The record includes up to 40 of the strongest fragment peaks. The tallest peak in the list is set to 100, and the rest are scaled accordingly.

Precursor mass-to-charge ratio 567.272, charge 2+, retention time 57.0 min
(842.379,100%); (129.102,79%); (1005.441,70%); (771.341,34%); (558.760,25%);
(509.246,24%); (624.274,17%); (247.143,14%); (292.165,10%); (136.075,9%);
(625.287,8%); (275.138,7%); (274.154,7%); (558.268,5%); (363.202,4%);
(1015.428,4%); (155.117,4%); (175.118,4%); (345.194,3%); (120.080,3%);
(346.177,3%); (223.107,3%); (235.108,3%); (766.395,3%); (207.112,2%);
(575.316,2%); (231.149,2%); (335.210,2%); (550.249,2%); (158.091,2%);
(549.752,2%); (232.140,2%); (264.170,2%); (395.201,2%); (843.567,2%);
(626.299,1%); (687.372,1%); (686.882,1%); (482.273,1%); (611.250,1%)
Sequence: KYAFDNYGR (99%)
Elemental formula: C52H72N14O15
Share of listed intensity explained: 72%
Bonds covered: 8 of 8
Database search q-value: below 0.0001
Observed mass: 1132.529 Da
Order taken from the database: none
Annotated peaks:
(842.379,100%) [y7]; (129.102,79%) [none]; (1005.441,70%) [y8]; (771.341,34%) [y6]; (558.760,25%) [precursor-NH3 2+];
(509.246,24%) [y4]; (624.274,17%) [y5]; (247.143,14%) [none]; (292.165,10%) [b2]; (136.075,9%) [Y immonium];
(625.287,8%) [none]; (275.138,7%) [b2-NH3]; (274.154,7%) [b2-H2O]; (558.268,5%) [precursor-H2O 2+]; (363.202,4%) [b3];
(1015.428,4%) [none]; (155.117,4%) [none]; (175.118,4%) [y1]; (345.194,3%) [b3-H2O]; (120.080,3%) [F immonium];
(346.177,3%) [b3-NH3]; (223.107,3%) [none]; (235.108,3%) [int(YA)]; (766.395,3%) [none]; (207.112,2%) [int(YA-CO)];
(575.316,2%) [none]; (231.149,2%) [none]; (335.210,2%) [a3]; (550.249,2%) [none]; (158.091,2%) [y1-NH3];
(549.752,2%) [none]; (232.140,2%) [y2]; (264.170,2%) [a2]; (395.201,2%) [y3]; (843.567,2%) [none];
(626.299,1%) [none]; (687.372,1%) [none]; (686.882,1%) [none]; (482.273,1%) [none]; (611.250,1%) [none]

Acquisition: Recorded for this sample: material: cell lysate; treatment: vehicle (DMSO); time: 4 h. Digestion protease: trypsin. Instrument | Orbitrap Fusion.